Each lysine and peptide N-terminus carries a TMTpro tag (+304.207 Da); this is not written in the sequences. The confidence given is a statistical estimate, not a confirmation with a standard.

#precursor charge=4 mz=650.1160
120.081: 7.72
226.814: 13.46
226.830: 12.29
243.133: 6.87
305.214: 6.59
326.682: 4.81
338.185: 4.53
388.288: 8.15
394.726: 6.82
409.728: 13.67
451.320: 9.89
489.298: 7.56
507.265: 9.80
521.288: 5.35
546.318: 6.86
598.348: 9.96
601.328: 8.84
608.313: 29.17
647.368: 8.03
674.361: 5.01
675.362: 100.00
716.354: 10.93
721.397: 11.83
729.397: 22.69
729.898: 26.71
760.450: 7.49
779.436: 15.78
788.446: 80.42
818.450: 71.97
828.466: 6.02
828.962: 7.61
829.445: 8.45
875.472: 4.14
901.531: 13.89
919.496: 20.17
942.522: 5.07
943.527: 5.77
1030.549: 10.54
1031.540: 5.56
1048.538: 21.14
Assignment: SENQKFDVVLIDTEVPR [0.90]
Molecular formula: C103[13C]14H191N25[15N]4O36; Source protein: Putative transcriptional regulator (Bd3101, Q6MIQ0); Residues: 58-74; Neutral mass: 2596.435 Da; Order not shown by the fragments: S1-E2, N3-K5, F6-D7, T13-R17
Peak assignments: y5 601.328, y6 716.354, y7 829.445, y8 942.522, b2 521.288, b5++ 598.348, b7++ 729.397, b9++ 828.466, imm(F) 120.081, intact tag 305.214, b7++ M+1 729.898, b9++ M+1 828.962, y8 M+1 943.527

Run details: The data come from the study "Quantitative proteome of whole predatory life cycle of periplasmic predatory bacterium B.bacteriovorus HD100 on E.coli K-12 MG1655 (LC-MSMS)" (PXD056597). In terms of species, the sample is from Bdellovibrio bacteriovorus HD100. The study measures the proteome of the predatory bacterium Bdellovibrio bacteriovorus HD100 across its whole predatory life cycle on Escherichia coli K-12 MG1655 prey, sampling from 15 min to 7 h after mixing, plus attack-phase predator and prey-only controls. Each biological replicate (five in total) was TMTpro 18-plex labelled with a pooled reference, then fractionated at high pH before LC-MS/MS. For digestion, trypsin was used. For these measurements the instrument was Orbitrap Fusion Lumos.